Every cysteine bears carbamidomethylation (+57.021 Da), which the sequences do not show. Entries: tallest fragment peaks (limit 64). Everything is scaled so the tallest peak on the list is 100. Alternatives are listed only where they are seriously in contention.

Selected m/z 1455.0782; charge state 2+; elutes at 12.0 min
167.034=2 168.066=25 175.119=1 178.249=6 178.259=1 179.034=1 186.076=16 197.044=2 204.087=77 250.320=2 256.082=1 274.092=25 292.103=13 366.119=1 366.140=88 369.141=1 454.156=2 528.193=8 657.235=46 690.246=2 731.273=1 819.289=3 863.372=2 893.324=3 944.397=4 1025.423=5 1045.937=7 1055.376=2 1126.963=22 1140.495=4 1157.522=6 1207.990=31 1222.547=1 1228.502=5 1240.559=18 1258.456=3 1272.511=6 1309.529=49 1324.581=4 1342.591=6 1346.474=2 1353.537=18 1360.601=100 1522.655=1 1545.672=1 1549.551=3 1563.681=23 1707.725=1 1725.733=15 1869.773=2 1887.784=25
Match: unidentified

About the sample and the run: Sample origin: Homo sapiens. Protease for the digest: trypsin. Instrument used: Orbitrap Fusion Lumos. Fragmentation used: HCD.